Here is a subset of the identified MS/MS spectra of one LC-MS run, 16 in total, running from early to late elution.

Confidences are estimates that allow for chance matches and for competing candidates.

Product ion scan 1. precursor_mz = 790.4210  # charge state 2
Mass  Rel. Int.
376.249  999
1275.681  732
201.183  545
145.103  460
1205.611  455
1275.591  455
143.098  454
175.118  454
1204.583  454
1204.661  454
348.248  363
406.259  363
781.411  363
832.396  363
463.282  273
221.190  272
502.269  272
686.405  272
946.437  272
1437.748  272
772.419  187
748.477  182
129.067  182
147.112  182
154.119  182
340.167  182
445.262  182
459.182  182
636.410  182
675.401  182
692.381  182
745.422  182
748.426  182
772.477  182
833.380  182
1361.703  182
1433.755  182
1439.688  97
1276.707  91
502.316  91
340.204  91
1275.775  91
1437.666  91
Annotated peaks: {"175.118": "y1 +R", "502.269": "y4 +QQA", "832.396": "y7 +SNE", "1204.583": "y11", "376.249": "b1 +[iTRAQ8plex]-A", "463.282": "b2 +S", "781.411": "p-H2O++", "459.182": "internal-SNEQ"}
Candidate peptides:
1. [iTRAQ8plex]-ASTALSNEQQAR [0.90]

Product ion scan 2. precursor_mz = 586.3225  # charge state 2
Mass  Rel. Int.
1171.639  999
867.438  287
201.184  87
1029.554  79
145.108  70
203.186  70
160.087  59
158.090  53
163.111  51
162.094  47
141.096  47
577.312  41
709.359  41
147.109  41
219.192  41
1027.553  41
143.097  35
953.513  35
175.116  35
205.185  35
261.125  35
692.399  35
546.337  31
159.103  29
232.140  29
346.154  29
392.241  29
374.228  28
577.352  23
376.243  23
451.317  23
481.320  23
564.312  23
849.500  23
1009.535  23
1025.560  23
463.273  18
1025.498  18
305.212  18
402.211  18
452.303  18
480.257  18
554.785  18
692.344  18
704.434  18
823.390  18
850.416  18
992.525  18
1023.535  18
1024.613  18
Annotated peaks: {"175.116": "y1 +R", "232.140": "y2 +G", "480.257": "y4 +FT", "709.359": "y6 +TQ", "392.241": "b1 +[iTRAQ8plex]-S", "463.273": "b2 +A", "692.399": "b4 +TQ", "158.090": "y1-NH3", "692.344": "y6-NH3", "577.312": "p-H2O++", "1171.639": "p", "305.212": "tag ion"}
Candidate peptides:
1. [iTRAQ8plex]-SATQFTGR [0.90]

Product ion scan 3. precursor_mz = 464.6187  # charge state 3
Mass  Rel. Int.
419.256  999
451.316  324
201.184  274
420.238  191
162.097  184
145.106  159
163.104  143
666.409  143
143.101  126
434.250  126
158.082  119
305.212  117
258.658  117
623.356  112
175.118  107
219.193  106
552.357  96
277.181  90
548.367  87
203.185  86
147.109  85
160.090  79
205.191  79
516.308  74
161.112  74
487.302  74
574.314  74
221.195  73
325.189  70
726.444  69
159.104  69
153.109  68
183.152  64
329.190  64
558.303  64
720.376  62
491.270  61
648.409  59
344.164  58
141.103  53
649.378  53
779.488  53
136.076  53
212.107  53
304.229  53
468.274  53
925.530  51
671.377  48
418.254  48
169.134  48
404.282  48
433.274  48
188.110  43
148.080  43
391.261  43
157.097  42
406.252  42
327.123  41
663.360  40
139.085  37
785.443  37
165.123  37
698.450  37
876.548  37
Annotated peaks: {"451.316": "y1 +K[iTRAQ8plex]", "666.409": "y3 +NT", "779.488": "y4 +I", "876.548": "y5 +P", "487.302": "y6++ +P", "419.256": "b1 +[iTRAQ8plex]-N", "516.308": "b2 +P", "726.444": "b4 +PI", "649.378": "y3-NH3", "391.261": "a1", "698.450": "a4", "325.189": "internal-PIN", "305.212": "tag ion"}
Candidate peptides:
1. [iTRAQ8plex]-NPPINTK[iTRAQ8plex] [0.99]

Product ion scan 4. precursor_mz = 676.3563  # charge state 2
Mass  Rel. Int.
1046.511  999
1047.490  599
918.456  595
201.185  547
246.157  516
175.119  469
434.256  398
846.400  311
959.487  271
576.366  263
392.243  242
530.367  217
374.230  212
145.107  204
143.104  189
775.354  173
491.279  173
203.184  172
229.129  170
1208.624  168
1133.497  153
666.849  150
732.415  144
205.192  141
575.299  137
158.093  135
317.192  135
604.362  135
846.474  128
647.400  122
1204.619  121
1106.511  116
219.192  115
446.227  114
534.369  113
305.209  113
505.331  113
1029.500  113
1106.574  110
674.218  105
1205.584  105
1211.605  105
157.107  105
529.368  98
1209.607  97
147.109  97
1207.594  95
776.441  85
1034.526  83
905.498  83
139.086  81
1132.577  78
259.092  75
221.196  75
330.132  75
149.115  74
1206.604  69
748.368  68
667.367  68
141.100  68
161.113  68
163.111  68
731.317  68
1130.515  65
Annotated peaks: {"175.119": "y1 +R", "246.157": "y2 +A", "918.456": "y8", "434.256": "b1 +[iTRAQ8plex]-E", "491.279": "b2 +G", "604.362": "b3 +L", "732.415": "b4 +Q", "846.474": "b5 +N", "157.107": "y1-H2O", "158.093": "y1-NH3", "229.129": "y2-NH3", "731.317": "y6-NH3", "959.487": "b6-H2O", "576.366": "a3"}
Candidate peptides:
1. [iTRAQ8plex]-EGLQNMEAR [0.90]

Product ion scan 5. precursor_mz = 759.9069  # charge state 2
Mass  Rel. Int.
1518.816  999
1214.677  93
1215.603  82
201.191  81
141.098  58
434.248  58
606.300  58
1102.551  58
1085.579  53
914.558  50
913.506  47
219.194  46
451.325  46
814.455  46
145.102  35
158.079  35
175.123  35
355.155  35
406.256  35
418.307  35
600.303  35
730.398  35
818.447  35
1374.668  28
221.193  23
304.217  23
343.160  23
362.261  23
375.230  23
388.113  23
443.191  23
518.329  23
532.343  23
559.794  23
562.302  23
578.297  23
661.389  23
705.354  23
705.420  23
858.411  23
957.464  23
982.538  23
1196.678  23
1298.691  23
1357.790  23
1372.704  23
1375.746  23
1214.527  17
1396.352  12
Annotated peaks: {"600.303": "y5", "814.455": "y7 +LT", "913.506": "y8 +V", "1085.579": "y10 +GD", "434.248": "b1 +[iTRAQ8plex]-E", "606.300": "b3 +GD", "705.354": "b4 +V", "818.447": "b5 +L", "406.256": "a1", "578.297": "a3"}
Candidate peptides:
1. [iTRAQ8plex]-EGDVLTPEQAR [0.90]

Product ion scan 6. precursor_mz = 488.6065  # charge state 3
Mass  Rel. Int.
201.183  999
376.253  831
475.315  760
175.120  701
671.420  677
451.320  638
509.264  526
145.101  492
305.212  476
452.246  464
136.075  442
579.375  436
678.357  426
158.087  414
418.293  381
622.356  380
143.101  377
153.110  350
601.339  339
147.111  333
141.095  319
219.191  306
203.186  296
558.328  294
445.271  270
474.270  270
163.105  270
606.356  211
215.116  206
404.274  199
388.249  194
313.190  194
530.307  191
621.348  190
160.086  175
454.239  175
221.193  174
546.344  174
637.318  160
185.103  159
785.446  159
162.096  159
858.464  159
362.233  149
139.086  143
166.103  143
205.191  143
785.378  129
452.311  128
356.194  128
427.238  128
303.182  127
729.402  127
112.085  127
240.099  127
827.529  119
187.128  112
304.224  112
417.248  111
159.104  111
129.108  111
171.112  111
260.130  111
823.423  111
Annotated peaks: {"175.120": "y1 +R", "303.182": "y2 +Q", "530.307": "y4 +NL", "601.339": "y5 +A", "729.402": "y6 +Q", "376.253": "b1 +[iTRAQ8plex]-A", "475.315": "b2 +V", "606.356": "b3 +M", "305.212": "tag ion"}
Candidate peptides:
1. [iTRAQ8plex]-AVMEQANLQR [0.90]

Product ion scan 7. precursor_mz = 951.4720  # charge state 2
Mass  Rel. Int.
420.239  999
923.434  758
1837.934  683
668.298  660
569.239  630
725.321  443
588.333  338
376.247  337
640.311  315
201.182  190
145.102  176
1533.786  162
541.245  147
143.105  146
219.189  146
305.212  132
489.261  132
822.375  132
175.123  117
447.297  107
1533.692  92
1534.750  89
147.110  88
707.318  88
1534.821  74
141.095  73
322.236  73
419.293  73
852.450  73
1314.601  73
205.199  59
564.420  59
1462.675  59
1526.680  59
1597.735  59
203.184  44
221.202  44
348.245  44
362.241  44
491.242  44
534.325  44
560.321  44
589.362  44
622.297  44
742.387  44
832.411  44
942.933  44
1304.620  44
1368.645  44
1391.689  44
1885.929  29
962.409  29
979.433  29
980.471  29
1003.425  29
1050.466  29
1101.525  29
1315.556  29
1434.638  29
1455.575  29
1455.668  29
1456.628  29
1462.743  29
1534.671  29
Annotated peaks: {"832.411": "y7", "979.433": "y8 +M[Oxidation]", "1368.645": "y12", "1455.668": "y13 +S", "1526.680": "y14 +A", "376.247": "b1 +[iTRAQ8plex]-A", "534.325": "b3 +AS", "852.450": "b6 +GFN", "1314.601": "b10", "962.409": "y8-NH3", "1304.620": "y12-CH4SO", "1597.735": "b13-NH3", "419.293": "a2", "305.212": "tag ion"}
Candidate peptides:
1. [iTRAQ8plex]-AASGFNAM[Oxidation]EDAQTLR [0.90]

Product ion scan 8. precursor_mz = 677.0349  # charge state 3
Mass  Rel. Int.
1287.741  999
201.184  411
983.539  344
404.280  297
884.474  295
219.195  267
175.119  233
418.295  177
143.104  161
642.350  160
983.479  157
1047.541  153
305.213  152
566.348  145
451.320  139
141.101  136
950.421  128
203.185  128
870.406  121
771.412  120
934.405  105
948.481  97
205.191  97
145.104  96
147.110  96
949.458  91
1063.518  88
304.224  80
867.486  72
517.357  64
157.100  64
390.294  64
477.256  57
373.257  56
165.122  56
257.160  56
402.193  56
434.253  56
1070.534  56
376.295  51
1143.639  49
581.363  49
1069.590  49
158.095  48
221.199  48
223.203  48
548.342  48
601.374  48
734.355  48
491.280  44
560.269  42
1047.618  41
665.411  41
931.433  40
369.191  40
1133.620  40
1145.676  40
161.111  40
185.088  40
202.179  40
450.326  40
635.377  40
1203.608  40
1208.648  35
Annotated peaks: {"451.320": "y1 +K[iTRAQ8plex]", "566.348": "y2 +D", "665.411": "y3 +V", "434.253": "y5++ +TT", "491.280": "b2 +[iTRAQ8plex]-GE", "734.355": "b4 +DQ", "950.421": "b6 +SE", "1063.518": "b7 +L", "548.342": "y2-H2O", "305.213": "tag ion"}
Candidate peptides:
1. [iTRAQ8plex]-GEDQSELVTTVDK[iTRAQ8plex] [0.90]

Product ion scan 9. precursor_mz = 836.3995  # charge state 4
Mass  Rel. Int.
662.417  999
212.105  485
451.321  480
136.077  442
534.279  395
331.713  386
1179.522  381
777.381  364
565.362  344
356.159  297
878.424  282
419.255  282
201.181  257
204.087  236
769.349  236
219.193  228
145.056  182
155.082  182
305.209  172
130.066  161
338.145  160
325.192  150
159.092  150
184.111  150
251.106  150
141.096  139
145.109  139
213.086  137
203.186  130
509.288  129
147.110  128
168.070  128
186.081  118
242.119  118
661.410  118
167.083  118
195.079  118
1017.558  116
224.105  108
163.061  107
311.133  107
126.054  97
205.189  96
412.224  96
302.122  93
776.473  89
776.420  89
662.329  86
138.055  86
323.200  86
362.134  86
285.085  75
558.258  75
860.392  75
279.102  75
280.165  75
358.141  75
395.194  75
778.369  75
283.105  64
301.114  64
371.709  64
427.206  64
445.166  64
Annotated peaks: {"451.321": "y1 +K[iTRAQ8plex]", "565.362": "y2 +N", "662.417": "y3 +P", "331.713": "y3++", "1017.558": "y7", "509.288": "y7++", "419.255": "b1 +[iTRAQ8plex]-N", "534.279": "b2 +D", "662.329": "b3 +Q", "777.381": "b4 +D", "878.424": "b5 +T", "1179.522": "b7 +WD", "323.200": "y3-NH3++", "860.392": "b5-H2O", "155.082": "internal-PG", "212.105": "internal-NP", "213.086": "internal-DP", "301.114": "internal-QGD", "356.159": "internal-PGSN", "412.224": "internal-PNLS", "136.077": "imm(Y)", "159.092": "imm(W)"}
Candidate peptides:
1. [iTRAQ8plex]-NDQDTWDYTNPNLSGQGDPGSNPNK[iTRAQ8plex] [0.90]

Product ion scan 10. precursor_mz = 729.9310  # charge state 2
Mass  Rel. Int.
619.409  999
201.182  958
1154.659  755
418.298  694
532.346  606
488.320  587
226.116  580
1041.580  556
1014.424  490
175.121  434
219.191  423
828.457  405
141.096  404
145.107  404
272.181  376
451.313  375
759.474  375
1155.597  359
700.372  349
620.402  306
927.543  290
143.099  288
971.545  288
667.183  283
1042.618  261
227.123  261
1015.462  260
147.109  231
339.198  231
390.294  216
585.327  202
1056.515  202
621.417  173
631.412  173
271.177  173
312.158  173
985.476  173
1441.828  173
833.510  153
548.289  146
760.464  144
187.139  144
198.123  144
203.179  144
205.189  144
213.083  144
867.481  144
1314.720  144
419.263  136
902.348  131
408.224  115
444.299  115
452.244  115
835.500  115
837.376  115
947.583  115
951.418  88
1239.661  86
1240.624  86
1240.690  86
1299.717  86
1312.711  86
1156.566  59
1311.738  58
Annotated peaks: {"175.121": "y1 +R", "488.320": "y4 +VTL", "828.457": "y8", "927.543": "y9 +V", "1041.580": "y10 +N", "418.298": "b1 +[iTRAQ8plex]-L", "532.346": "b2 +N", "631.412": "b3 +V", "759.474": "b5 +GA", "971.545": "b7 +PD", "271.177": "y2-NH3", "585.327": "y5-H2O", "1154.659": "b9-NH3", "390.294": "a1", "312.158": "internal-PDV"}
Candidate peptides:
1. [iTRAQ8plex]-LNVGAPDVTLR [0.99]

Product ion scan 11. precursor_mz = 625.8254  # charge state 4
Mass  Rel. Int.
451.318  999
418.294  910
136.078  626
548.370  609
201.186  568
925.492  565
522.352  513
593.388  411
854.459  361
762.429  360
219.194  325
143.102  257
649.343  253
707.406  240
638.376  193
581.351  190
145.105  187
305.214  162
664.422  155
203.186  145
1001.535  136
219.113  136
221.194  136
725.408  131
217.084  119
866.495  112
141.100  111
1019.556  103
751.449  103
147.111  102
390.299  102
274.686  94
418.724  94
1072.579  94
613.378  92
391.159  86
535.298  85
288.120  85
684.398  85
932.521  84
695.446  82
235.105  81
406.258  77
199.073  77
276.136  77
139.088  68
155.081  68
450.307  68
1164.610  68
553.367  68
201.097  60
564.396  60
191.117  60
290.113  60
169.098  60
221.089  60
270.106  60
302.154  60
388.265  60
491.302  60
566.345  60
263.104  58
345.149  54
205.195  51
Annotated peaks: {"451.318": "y1 +K[iTRAQ8plex]", "522.352": "y2 +A", "593.388": "y3 +A", "664.422": "y4 +A", "751.449": "y5 +S", "866.495": "y6 +D", "418.294": "b1 +[iTRAQ8plex]-L", "581.351": "b2 +Y", "638.376": "b3 +G", "725.408": "b4 +S", "854.459": "b5 +E", "925.492": "b6 +A", "1072.579": "b7 +F", "707.406": "b4-H2O", "390.299": "a1", "553.367": "a2", "191.117": "internal-AF-CO", "219.113": "internal-AF", "221.089": "internal-YG", "270.106": "internal-SEA-H2O", "288.120": "internal-SEA", "391.159": "internal-DFQ", "136.078": "imm(Y)"}
Candidate peptides:
1. [iTRAQ8plex]-LYGSEAFATDFQDSAAAK[iTRAQ8plex] [0.99]

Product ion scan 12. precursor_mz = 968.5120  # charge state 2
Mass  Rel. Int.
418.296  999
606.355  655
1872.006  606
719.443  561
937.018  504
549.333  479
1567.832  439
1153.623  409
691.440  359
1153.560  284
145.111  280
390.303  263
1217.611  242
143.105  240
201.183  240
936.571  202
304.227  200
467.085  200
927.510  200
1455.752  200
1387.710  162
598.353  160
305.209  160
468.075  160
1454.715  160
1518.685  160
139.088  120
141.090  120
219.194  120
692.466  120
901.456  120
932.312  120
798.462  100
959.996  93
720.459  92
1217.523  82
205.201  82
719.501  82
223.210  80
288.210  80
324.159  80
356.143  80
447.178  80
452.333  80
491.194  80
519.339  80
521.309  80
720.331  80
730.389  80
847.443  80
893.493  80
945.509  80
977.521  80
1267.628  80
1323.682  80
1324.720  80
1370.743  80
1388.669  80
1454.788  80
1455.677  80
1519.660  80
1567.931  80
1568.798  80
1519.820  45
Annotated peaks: {"1387.710": "y12", "418.296": "b1 +[iTRAQ8plex]-I", "549.333": "b2 +M", "606.355": "b3 +G", "719.443": "b4 +I", "1323.682": "y12-CH4SO", "927.510": "b6-H2O", "1518.685": "b11-NH3", "390.303": "a1", "959.996": "p-NH3++", "356.143": "internal-PEE"}
Candidate peptides:
1. [iTRAQ8plex]-IMGIPEEEQM[Oxidation]GLLR [0.90]

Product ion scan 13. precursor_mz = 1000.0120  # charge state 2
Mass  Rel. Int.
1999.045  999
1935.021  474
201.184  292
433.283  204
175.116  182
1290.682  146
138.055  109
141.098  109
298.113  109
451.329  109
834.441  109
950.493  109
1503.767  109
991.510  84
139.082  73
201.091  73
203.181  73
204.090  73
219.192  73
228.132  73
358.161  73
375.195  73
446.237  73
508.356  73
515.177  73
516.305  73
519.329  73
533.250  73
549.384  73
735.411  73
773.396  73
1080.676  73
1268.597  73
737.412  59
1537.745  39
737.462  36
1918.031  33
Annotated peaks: {"175.116": "y1 +R", "375.195": "y3 +AE", "446.237": "y4 +A", "834.441": "y7 +FLQ", "1290.682": "y11", "950.493": "b5", "516.305": "b2-CH4SO", "991.510": "p-NH3++"}
Candidate peptides:
1. [iTRAQ8plex]-QM[Oxidation]EQISQFLQAAER [0.90]

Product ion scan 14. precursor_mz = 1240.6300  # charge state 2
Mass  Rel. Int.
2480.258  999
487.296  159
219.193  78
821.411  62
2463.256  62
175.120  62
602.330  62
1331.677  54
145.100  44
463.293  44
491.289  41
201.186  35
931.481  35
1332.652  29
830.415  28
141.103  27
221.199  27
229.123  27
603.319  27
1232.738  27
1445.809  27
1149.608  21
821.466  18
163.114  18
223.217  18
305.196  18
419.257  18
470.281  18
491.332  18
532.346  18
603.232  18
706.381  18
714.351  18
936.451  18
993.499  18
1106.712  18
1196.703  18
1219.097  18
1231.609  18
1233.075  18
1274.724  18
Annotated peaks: {"175.120": "y1 +R", "487.296": "y4 +QLA", "602.330": "y5 +D", "931.481": "y8 +TVE", "1331.677": "y12", "830.415": "y15++ +NTL", "491.289": "b1 +[iTRAQ8plex]-W", "706.381": "b3 +NT", "821.411": "b4 +D", "470.281": "y4-NH3", "714.351": "y6-NH3", "463.293": "a1", "1231.609": "p-H2O++", "2480.258": "p"}
Candidate peptides:
1. [iTRAQ8plex]-WNTDNTLGTEITVEDQLAR [0.90]

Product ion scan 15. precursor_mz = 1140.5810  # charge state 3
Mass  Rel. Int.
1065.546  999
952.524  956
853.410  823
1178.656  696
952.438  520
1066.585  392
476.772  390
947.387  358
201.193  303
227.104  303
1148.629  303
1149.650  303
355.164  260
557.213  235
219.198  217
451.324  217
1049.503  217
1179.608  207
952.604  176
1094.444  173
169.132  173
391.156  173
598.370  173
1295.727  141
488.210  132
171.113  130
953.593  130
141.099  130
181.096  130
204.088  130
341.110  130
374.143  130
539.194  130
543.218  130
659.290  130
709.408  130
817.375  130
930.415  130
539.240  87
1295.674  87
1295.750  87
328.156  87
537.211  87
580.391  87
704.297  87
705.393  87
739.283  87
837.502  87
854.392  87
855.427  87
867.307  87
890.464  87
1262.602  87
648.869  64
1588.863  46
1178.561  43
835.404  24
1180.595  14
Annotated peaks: {"451.324": "y1 +K[iTRAQ8plex]", "952.524": "y5", "476.772": "y5++", "1295.727": "y8 +FPV", "853.410": "b5", "1065.546": "b7 +VL", "1178.656": "b8 +I", "709.408": "y3-NH3", "835.404": "b5-H2O", "488.210": "internal-NEFP"}
Candidate peptides:
1. [iTRAQ8plex]-SSEMNVLIPTEGGDFNEFPVPEQFK[iTRAQ8plex] [0.90]

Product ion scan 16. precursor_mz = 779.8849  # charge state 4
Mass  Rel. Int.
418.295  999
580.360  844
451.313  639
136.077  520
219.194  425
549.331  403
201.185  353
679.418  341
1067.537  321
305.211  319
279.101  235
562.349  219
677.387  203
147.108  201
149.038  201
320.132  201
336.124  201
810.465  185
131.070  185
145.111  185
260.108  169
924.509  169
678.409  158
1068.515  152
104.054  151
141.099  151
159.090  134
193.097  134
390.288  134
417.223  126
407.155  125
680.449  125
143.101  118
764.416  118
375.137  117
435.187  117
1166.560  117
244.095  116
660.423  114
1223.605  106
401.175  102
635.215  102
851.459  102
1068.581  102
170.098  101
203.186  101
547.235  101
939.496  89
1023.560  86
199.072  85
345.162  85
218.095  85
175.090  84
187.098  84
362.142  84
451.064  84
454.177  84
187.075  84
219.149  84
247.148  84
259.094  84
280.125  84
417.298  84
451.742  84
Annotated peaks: {"451.313": "y1 +K[iTRAQ8plex]", "580.360": "y2 +E", "679.418": "y3 +V", "810.465": "y4 +M", "924.509": "y5 +N", "1023.560": "y6 +V", "418.295": "b1 +[iTRAQ8plex]-I", "549.331": "b2 +M", "677.387": "b3 +Q", "764.416": "b4 +S", "851.459": "b5 +S", "1067.537": "b7 +SE", "1223.605": "b9 +VG", "562.349": "y2-H2O", "407.155": "internal-GYDA", "435.187": "internal-VGYD", "104.054": "imm(M)", "136.077": "imm(Y)", "305.211": "tag ion"}
Candidate peptides:
1. [iTRAQ8plex]-IMQSSSEVGYDAMAGDFVNMVEK[iTRAQ8plex] [0.99]

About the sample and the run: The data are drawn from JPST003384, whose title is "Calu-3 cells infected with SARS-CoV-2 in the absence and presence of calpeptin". The sample is from Homo sapiens. Sample conditions: strain: Calu-3; material: cells. Digested with trypsin. Measurements were performed with TripleTOF 5600 as the instrument.